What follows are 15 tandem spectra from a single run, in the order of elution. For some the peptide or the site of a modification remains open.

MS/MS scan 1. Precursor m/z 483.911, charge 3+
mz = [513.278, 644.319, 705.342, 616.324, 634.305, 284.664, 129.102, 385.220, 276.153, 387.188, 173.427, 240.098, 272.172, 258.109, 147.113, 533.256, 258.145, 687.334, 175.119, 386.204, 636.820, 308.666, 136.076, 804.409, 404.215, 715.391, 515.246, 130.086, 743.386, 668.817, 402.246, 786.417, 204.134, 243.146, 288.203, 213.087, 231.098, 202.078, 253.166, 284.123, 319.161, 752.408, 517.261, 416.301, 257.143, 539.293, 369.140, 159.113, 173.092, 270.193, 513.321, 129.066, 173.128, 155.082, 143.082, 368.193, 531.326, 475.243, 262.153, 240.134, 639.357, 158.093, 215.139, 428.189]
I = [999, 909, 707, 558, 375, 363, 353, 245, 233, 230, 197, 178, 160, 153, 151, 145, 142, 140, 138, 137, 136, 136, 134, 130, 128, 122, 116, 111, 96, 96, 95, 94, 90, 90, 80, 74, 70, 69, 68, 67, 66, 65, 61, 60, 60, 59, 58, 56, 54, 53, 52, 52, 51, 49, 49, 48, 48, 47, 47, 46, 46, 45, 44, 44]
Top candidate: IRDQMVATEQEK as its M+2 isotope, 90%
Mods: none
Cleavages seen: 10 of 11
Observed mass: 1448.711 Da (M+2 peak)
Peak labels: 129.10 y(1)-18, 130.09 y(1)-17, 147.11 y(1), 155.08 internal AT-18, 173.09 internal AT, 213.09 internal TE-18, 231.10 internal TE, 240.10 internal EQ-18, 253.17 b(2)-17, 257.14 b(4)(2+), 258.11 internal EQ, 258.15 y(2)-18, 270.19 b(2), 276.15 y(2), 368.19 b(3)-17, 385.22 b(3), 386.20 y(3)-18, 387.19 y(3)-17, 404.22 y(3), 513.28 b(4), 515.25 y(4)-18, 533.26 y(4), 616.32 a(5), 634.31 y(5), 644.32 b(5), 687.33 y(6)-18, 705.34 y(6), 715.39 a(6), 743.39 b(6), 804.41 y(7)

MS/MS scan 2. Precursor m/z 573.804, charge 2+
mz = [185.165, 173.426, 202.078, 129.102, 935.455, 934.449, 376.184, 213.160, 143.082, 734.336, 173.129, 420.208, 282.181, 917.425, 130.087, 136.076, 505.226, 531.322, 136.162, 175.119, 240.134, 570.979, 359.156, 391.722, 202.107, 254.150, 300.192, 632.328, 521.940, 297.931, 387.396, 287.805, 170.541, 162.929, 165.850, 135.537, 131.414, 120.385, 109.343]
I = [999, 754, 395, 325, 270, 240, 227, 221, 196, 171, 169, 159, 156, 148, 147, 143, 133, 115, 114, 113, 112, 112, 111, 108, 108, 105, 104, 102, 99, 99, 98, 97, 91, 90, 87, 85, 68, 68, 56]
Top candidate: LVSLTQEKND, 99%
Mods: none
Cleavages seen: 5 of 9
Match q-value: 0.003
Observed mass: 1145.593 Da
Peptide ends: one end was not made by the enzyme
Peak labels: 185.17 a(2), 213.16 b(2), 282.18 b(3)-18, 300.19 b(3), 359.16 y(3)-17, 376.18 y(3), 505.23 y(4), 734.34 y(6), 917.43 y(8)-17, 934.45 y(8), 935.46 y(8)+i

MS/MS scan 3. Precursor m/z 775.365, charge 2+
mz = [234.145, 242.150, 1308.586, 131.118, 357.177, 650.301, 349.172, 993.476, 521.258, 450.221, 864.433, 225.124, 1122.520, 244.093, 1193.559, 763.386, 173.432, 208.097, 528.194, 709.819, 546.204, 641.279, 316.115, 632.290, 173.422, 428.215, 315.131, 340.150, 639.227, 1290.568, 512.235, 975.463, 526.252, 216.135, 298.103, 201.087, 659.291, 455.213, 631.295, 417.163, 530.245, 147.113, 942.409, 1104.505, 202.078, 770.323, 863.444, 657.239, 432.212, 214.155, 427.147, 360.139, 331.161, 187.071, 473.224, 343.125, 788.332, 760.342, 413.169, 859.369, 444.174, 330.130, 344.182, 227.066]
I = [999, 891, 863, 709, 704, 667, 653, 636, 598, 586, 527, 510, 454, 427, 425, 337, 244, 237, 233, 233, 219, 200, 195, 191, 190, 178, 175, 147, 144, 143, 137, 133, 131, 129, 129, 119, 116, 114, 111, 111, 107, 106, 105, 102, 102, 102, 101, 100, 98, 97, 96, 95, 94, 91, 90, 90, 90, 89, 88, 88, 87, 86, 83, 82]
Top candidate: LQDAEETIEATN(deam)SK, 99%
Mods: deamidation on N12
Cleavages seen: 12 of 13
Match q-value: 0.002
Observed mass: 1548.715 Da
Peak labels: 147.11 y(1), 187.07 internal DA, 201.09 internal AE, 214.16 a(2), 216.14 y(2)-18, 225.12 b(2)-17, 234.15 y(2), 242.15 b(2), 244.09 internal QD, 298.10 internal DAE-18, 315.13 internal QDA, 316.12 internal DAE, 330.13 internal AEE, 331.16 y(3)-18, 340.15 b(3)-17, 344.18 internal ETI, 349.17 y(3), 357.18 b(3), 360.14 internal EET, 417.16 internal EATN(deam), 428.22 b(4), 432.21 y(4)-18, 444.17 internal QDAE, 450.22 y(4), 473.22 internal EETI, 521.26 y(5), 632.29 y(6)-18, 650.30 y(6), 709.82 y(13)-18(2+), 763.39 y(7), 770.32 b(7)-17, 864.43 y(8), 975.46 y(9)-18, 993.48 y(9), 1104.51 y(10)-18, 1122.52 y(10), 1193.56 y(11), 1290.57 y(12)-18, 1308.59 y(12)

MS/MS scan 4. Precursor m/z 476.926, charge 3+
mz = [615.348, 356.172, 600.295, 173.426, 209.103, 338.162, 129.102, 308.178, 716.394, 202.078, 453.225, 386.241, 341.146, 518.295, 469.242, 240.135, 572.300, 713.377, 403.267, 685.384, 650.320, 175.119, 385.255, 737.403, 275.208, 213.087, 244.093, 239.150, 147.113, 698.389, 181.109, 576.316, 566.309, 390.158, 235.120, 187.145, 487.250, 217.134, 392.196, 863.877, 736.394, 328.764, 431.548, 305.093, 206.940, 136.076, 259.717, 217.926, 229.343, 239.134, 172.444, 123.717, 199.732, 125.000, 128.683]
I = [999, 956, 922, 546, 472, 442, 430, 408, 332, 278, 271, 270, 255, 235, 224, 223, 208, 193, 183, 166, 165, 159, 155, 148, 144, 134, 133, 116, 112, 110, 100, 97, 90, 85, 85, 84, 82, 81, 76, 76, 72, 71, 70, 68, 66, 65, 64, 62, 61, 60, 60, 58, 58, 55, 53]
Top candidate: HAFPFLTPDQKK, 99%
Mods: none
Cleavages seen: 10 of 11
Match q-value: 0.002
Observed mass: 1427.756 Da
Peptide ends: one end was not made by the enzyme
Peak labels: 129.10 y(1)-18, 147.11 y(1), 181.11 a(2), 209.10 b(2), 213.09 internal PD, 244.09 internal DQ, 275.21 y(2), 308.18 y(5)(2+), 338.16 b(3)-18, 341.15 internal PDQ, 356.17 b(3), 385.26 y(3)-18, 386.24 y(3)-17, 392.20 internal FPF, 403.27 y(3), 453.23 b(4), 469.24 internal PDQK, 518.30 y(4), 572.30 a(5), 600.30 b(5), 615.35 y(5), 685.38 a(6), 698.39 y(6)-18, 713.38 b(6), 716.39 y(6)

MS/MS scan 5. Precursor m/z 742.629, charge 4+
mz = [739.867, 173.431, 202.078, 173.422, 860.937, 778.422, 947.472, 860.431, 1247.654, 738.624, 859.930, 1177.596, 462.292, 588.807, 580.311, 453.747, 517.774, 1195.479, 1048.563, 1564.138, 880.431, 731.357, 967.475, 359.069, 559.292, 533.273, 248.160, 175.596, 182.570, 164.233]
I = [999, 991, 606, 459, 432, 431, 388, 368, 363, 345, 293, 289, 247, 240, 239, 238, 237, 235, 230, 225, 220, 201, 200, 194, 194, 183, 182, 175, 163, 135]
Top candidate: KALQEAHQQTLDDLQAEEDKVN(deam)TLTK, 50%; alternatively KALQEAHQQTLDDLQ(deam)AEEDKVNTLTK, 30%; alternatively KALQEAHQQTLDDLQAEEDKVNTLTK as its M+1 isotope, 5%
Observed mass: 2966.487 Da
Peak labels (first sequence): 248.16 y(2), 453.75 b(8)(2+), 462.29 y(4), 517.77 b(9)(2+), 559.29 b(10)-18(2+), 731.36 b(13)-17(2+), 739.87 b(13)(2+), 778.42 b(7), 860.43 b(15)(2+), 860.94 b(15)(2+)+i, 967.48 y(17)(2+), 1048.56 y(9), 1177.60 y(10)

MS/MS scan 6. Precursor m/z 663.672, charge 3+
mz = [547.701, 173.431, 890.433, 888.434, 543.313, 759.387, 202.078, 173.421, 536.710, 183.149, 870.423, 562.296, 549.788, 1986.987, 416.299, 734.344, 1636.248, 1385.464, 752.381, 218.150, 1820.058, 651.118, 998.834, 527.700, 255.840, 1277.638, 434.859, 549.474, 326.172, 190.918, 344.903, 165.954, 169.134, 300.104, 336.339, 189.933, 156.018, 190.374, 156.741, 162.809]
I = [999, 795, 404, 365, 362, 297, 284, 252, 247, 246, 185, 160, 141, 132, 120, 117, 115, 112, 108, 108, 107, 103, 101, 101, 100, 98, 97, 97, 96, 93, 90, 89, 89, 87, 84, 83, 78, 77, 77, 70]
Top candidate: GVNKYGVGDPLESEPVEAK as its M+1 isotope, 90%
Mods: none
Cleavages seen: 6 of 18
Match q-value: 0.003
Observed mass: 1987.994 Da (M+1 peak)
Peak labels: 218.15 y(2), 326.17 internal DPL, 543.31 y(5), 549.79 y(10)(2+), 562.30 b(5), 759.39 y(7), 870.42 y(8)-18, 888.43 y(8), 890.43 b(9)

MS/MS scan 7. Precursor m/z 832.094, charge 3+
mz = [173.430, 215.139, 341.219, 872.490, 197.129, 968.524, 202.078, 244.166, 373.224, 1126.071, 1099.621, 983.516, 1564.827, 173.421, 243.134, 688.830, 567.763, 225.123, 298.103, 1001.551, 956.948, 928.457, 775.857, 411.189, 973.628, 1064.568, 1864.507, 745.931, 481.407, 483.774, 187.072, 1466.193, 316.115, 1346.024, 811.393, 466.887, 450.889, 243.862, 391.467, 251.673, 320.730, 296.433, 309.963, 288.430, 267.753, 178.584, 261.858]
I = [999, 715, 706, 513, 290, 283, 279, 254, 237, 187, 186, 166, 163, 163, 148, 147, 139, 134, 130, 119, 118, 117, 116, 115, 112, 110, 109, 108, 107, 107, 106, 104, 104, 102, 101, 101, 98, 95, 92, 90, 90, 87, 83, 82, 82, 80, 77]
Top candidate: EIEGEPFKPEHTVQPVFTSPPK as its M+1 isotope, 90%
Mods: none
Cleavages seen: 6 of 21
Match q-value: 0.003
Observed mass: 2493.260 Da (M+1 peak)
Peak labels: 187.07 internal EG, 197.13 internal PV, 215.14 a(2), 225.12 b(2)-18, 243.13 b(2), 244.17 y(2), 298.10 internal EGE-18, 316.12 internal EGE, 341.22 y(3), 373.22 internal PFK, 411.19 b(4)-18, 688.83 b(12)-18(2+), 811.39 b(14)(2+), 872.49 y(8), 968.52 y(17)(2+), 983.52 y(9)-17, 1099.62 y(10), 1126.07 y(20)(2+)

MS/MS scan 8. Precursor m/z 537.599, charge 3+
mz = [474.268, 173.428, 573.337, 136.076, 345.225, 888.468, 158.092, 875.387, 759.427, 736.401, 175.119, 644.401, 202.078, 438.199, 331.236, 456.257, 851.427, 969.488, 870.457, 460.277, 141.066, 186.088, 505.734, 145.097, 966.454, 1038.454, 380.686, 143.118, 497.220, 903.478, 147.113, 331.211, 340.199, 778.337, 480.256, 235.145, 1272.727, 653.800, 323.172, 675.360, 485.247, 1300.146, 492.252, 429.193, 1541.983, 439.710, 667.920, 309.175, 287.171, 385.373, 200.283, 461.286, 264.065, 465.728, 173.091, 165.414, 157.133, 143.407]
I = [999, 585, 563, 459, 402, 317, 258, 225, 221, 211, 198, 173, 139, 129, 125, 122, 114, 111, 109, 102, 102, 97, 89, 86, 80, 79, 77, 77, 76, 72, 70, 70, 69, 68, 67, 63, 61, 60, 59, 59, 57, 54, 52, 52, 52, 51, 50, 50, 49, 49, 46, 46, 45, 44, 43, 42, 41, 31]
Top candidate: PNKGTFDDYVEGLR, 99%
Mods: none
Cleavages seen: 8 of 13
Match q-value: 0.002
Observed mass: 1609.775 Da
Peptide ends: one end was not made by the enzyme
Peak labels: 136.08 Y immonium, 158.09 y(1)-17, 175.12 y(1), 287.17 y(5)(2+), 323.17 b(6)(2+), 340.20 b(3), 345.23 y(3), 380.69 b(7)(2+), 429.19 b(8)-18(2+), 438.20 b(8)(2+), 456.26 y(4)-18, 474.27 y(4), 480.26 b(5)-18, 573.34 y(5), 736.40 y(6), 851.43 y(7), 875.39 b(8), 966.45 y(8), 1038.45 b(9)

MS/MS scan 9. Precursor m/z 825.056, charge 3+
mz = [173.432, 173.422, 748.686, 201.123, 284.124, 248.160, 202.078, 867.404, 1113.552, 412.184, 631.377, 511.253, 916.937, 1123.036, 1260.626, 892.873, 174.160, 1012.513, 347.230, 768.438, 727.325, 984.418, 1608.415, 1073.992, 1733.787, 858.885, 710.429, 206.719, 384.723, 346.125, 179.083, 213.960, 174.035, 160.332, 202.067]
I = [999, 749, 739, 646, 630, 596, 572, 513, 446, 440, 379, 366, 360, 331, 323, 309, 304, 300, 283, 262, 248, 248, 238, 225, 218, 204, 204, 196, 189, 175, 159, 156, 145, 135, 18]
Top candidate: DLPGEQVSEEQFTDEHGNIVTK as its M+1 isotope, 90%
Mods: none
Cleavages seen: 11 of 21
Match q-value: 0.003
Observed mass: 2472.146 Da (M+1 peak)
Peak labels: 201.12 a(2), 248.16 y(2), 284.12 internal PGE, 346.13 internal SEE, 347.23 y(3), 384.72 y(7)(2+), 412.18 internal PGEQ, 511.25 internal PGEQV, 631.38 y(6), 748.69 y(20)(3+), 768.44 y(7), 858.89 y(15)-17(2+), 867.40 y(15)(2+), 916.94 y(16)(2+), 1012.51 y(9), 1073.99 y(19)(2+), 1113.55 y(10), 1260.63 y(11), 1733.79 y(15)

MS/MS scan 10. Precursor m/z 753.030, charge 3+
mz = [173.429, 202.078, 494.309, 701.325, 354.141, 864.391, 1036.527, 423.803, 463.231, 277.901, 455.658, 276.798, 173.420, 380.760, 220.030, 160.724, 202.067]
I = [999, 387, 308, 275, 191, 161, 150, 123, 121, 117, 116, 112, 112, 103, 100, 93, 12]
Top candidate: SEHYLAYVDAAEEFHPHIK as its M+1 isotope, 90%
Mods: none
Cleavages seen: 5 of 18
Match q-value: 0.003
Observed mass: 2256.068 Da (M+1 peak)
Peak labels: 354.14 b(3), 494.31 y(4), 701.33 b(6), 864.39 b(7), 1036.53 y(8)

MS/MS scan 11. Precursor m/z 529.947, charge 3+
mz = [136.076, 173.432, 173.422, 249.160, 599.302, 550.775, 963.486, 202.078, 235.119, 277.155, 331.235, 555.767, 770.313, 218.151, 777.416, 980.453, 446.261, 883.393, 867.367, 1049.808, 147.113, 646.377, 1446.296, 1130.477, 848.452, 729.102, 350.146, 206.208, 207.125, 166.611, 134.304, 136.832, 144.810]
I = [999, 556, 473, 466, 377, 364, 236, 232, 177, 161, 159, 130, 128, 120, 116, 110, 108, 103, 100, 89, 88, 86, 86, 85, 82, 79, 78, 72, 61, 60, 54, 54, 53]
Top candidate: YLLPHDAMSLDLAK as its M+1 isotope, 99%
Mods: none
Cleavages seen: 11 of 13
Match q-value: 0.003
Observed mass: 1586.819 Da (M+1 peak)
Peak labels: 136.08 Y immonium, 147.11 y(1), 207.13 internal PH-28, 218.15 y(2), 235.12 internal PH, 249.16 a(2), 277.16 b(2), 331.24 y(3), 350.15 internal PHD, 446.26 y(4), 550.78 y(10)(2+), 599.30 y(11)(2+), 646.38 y(6), 777.42 y(7), 848.45 y(8), 963.49 y(9)

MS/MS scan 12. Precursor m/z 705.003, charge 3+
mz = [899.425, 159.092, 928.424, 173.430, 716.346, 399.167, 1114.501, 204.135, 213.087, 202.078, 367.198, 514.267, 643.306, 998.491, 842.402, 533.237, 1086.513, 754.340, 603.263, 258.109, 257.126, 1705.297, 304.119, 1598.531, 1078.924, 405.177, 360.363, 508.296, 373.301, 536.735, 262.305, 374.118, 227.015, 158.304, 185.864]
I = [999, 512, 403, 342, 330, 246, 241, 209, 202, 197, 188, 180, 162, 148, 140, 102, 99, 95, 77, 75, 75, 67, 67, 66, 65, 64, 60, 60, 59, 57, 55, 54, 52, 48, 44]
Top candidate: TKEDEIPDWVGAQEFYGK as its M+1 isotope, 99%
Mods: none
Cleavages seen: 10 of 17
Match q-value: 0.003
Observed mass: 2111.987 Da (M+1 peak)
Peak labels: 159.09 W immonium, 204.14 y(2), 213.09 internal PD, 257.13 internal GAQ, 258.11 internal QE, 367.20 y(3), 374.12 internal EDE, 399.17 internal PDW, 405.18 internal QEF, 514.27 y(4), 603.26 b(5), 643.31 y(5), 716.35 b(6), 754.34 y(6)-17, 842.40 y(7), 899.43 y(8), 928.42 b(8), 998.49 y(9), 1086.51 a(9), 1114.50 b(9)

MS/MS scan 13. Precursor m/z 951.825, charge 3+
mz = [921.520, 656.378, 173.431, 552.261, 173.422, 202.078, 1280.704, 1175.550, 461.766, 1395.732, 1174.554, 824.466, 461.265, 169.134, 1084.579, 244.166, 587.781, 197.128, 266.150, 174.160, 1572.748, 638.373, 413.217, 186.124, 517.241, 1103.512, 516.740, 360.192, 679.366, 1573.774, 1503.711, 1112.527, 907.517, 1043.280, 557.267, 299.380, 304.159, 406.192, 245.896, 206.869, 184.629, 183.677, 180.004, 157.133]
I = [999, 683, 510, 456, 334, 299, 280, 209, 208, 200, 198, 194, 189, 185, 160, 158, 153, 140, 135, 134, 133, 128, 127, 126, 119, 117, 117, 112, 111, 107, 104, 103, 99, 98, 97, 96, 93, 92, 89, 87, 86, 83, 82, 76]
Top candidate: AGFGKPSDASNAALAVDPVYPPAPPAFPK as its M+1 isotope, 90%
Mods: none
Cleavages seen: 10 of 28
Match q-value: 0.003
Observed mass: 2852.453 Da (M+1 peak)
Peak labels: 169.13 internal PV-28, 186.12 internal GK, 197.13 internal PV, 244.17 y(2), 266.15 internal PPA, 360.19 internal PVY, 413.22 internal PPAF, 461.27 y(9)(2+), 461.77 y(9)(2+)+i, 516.74 b(11)(2+), 517.24 b(11)(2+)+i, 552.26 b(12)(2+), 587.78 b(13)(2+), 656.38 y(6), 824.47 y(8), 921.52 y(9), 1084.58 y(10), 1103.51 b(12), 1174.55 b(13), 1175.55 b(13)+i, 1280.70 y(12), 1395.73 y(13)

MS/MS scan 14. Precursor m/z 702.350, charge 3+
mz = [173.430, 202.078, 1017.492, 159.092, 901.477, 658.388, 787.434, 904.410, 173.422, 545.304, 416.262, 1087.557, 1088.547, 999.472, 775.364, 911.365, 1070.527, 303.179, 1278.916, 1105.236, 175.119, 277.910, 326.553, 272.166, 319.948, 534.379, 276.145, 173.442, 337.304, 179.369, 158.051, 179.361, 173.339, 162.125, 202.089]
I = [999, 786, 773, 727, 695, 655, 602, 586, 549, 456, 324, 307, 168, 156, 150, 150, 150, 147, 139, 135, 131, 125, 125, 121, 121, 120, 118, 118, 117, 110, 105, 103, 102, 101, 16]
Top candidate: KPAEEGYELWNELEIQR as its M+1 isotope, 99%
Mods: none
Cleavages seen: 10 of 16
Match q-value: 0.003
Observed mass: 2104.028 Da (M+1 peak)
Peak labels: 159.09 W immonium, 175.12 y(1), 303.18 y(2), 416.26 y(3), 545.30 y(4), 658.39 y(5), 775.36 b(7), 787.43 y(6), 901.48 y(7), 904.41 b(8), 999.47 b(9)-18, 1017.49 b(9), 1070.53 y(8)-17, 1087.56 y(8)

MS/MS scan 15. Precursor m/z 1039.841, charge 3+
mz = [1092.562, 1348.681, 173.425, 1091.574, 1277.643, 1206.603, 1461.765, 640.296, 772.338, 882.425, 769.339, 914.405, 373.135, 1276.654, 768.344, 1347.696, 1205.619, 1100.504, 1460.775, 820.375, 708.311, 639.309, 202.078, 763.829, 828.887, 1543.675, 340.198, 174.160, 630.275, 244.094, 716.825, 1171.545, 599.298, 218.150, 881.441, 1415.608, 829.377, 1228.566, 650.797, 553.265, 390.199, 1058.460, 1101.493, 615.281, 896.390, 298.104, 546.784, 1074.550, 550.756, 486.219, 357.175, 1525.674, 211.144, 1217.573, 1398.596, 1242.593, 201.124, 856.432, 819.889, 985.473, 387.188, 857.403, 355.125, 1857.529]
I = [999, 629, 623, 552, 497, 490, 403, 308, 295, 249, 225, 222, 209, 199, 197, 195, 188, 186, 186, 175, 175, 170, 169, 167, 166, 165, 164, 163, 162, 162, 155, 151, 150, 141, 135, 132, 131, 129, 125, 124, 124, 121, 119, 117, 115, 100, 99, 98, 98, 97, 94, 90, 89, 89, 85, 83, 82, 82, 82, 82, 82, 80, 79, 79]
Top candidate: EADPNKMQGSLEDQIIAANPLLESYGN(deam)AK, 98%
Mods: deamidation on N27
Cleavages seen: 18 of 28
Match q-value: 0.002
Observed mass: 3116.501 Da
Peak labels: 201.12 y(2)-17, 211.14 internal PL, 218.15 y(2), 244.09 internal DQ, 298.10 b(3)-18, 340.20 internal PNK, 355.13 internal EDQ-18, 373.14 internal EDQ, 387.19 internal GSLE, 390.20 y(4), 486.22 b(9)(2+), 546.78 y(10)(2+), 553.27 y(5), 599.30 internal PNKMQ, 640.30 y(6), 650.80 b(12)(2+), 708.31 b(13)(2+), 763.83 b(14)-17(2+), 768.34 b(7)-18, 769.34 y(7), 772.34 b(14)(2+), 820.38 b(15)-17(2+), 828.89 b(15)(2+), 882.43 y(8), 896.39 b(8)-18, 914.41 b(8), 1058.46 b(10), 1074.55 y(10)-18, 1092.56 y(10), 1171.55 b(11), 1206.60 y(11), 1277.64 y(12), 1348.68 y(13), 1398.60 b(13)-17, 1415.61 b(13), 1461.77 y(14), 1525.67 b(14)-18, 1543.68 b(14)

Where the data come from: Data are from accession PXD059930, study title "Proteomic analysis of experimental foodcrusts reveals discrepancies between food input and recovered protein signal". Salmon, beef fat and beetroot were mixed in 20% steps (21 mixtures), cooked repeatedly in ceramic vessels and the charred foodcrust was sampled after the 1st, 5th and 9th cooking and after 52 days of burial. Proteomics tested how well the recovered proteins reflect the food input. This deposit holds a few food reference runs and a foodcrust run. Enzymatic digestion was performed using trypsin. The measurements used Orbitrap Fusion as the mass spectrometer and HCD for fragmentation.